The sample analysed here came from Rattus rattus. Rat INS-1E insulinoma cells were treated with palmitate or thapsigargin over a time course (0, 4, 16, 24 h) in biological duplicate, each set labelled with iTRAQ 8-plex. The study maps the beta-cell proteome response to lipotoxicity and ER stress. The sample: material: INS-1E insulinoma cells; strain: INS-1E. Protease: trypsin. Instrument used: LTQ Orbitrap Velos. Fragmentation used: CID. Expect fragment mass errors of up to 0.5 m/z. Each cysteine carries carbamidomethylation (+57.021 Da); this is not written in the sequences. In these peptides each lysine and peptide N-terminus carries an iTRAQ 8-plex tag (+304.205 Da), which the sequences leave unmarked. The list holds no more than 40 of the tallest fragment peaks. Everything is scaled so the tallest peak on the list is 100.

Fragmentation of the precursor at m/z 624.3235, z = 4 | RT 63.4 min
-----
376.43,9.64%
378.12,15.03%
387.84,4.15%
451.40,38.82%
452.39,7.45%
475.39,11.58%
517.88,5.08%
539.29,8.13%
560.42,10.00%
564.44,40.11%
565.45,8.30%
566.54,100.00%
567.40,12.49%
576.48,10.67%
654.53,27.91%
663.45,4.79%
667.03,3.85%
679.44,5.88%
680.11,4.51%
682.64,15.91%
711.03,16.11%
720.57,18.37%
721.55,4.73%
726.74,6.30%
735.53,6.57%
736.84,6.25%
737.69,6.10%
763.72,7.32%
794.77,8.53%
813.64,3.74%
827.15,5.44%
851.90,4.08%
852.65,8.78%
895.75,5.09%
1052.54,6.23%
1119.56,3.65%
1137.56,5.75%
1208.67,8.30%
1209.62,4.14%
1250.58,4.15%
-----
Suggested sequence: AVETSDDDLIPFGDRPTVSR (very strong, 99%)
Modified residues: only the fixed ones
Theoretical neutral mass: 2493.2654 Da
Error: -0.2 ppm
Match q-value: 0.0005
Peaks accounted for:
mz,ion
376.43,b1
378.12,y10^3
475.39,b2
517.88,y9^2
566.54,y10^2
576.48,a3
679.44,y12^2
682.64,b10^2
736.84,y13^2
794.77,y14^2
851.90,y15^2
895.75,y16^2
1119.56,b8-18
1137.56,b8
1250.58,b9